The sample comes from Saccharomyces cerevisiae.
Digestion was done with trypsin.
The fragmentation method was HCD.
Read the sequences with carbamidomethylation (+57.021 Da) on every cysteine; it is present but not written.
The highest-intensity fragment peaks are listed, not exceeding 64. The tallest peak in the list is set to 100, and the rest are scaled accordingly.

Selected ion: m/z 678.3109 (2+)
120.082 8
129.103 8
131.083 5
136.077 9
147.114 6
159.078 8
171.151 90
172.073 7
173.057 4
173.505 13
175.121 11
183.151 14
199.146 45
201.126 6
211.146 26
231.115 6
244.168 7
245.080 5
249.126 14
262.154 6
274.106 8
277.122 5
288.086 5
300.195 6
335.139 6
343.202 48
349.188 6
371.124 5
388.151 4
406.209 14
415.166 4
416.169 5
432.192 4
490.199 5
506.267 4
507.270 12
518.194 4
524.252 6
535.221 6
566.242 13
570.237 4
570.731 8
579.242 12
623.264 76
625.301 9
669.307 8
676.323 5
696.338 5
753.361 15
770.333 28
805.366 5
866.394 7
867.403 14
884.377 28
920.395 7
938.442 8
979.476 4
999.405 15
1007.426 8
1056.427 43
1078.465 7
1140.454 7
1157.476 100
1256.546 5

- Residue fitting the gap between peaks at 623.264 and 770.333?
  Gap 147.069: phenylalanine (F), residue mass 147.068.

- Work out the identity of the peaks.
  175.12: y1, 262.15: y2, 349.19: y3, 406.21: y4, 566.24: y5, 623.26: y6, 770.33: y7, 884.38: y8, 999.41: y9, 1056.43: y10, 1157.48: y11, 579.24: y11^2+, 1256.55: y12, 199.15: b2, 300.20: b3, 1140.45: y11-17, 570.24: y11-18^2+, 570.73: y11-17^2+, 171.15: a2, 669.31: prec-18^2+, 131.08: int TG-28, 159.08: int TG, 173.06: int GD, 201.13: int VT, 274.11: int TGD, 388.15: int TGDN, 120.08: immonium F

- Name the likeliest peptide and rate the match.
  VVTGDNFGCGSSR
Match confidence: 0.99